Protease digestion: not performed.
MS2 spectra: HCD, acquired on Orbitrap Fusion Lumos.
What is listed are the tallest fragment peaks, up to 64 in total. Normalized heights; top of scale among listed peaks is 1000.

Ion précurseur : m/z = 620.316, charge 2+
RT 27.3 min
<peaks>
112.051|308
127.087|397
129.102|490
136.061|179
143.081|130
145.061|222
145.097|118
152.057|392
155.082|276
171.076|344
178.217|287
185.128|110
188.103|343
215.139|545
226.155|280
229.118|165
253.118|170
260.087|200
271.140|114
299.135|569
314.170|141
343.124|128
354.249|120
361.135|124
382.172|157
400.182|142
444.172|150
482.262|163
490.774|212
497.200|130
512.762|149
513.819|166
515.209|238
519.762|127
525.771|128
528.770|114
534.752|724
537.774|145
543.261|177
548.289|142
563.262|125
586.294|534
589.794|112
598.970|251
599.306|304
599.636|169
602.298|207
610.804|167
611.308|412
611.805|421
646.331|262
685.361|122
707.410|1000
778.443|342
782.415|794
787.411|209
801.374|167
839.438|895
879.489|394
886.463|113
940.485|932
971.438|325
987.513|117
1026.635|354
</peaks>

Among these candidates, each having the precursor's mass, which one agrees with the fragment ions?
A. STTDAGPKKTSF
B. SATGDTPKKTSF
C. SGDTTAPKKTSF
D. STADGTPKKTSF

Answer: C
Number of matched b and y ions: 6 for A, 6 for B, 13 for C and 6 for D.

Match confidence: 0.99
Labelled peaks: 707.410 -> y6, 611.805 -> precursor-NH3(2+), 611.308 -> precursor-H2O(2+), 879.489 -> y8, 778.443 -> y7, 515.209 -> b6-H2O, 145.061 -> b2, 490.774 -> y9(2+), 260.087 -> b3, 253.118 -> y2, 482.262 -> y4, 444.172 -> b5-H2O, 537.774 -> b11(2+), 548.289 -> y10(2+), 343.124 -> b4-H2O, 361.135 -> b4, 354.249 -> int(PKK), 987.513 -> b10, 528.770 -> b11-H2O(2+), 886.463 -> b9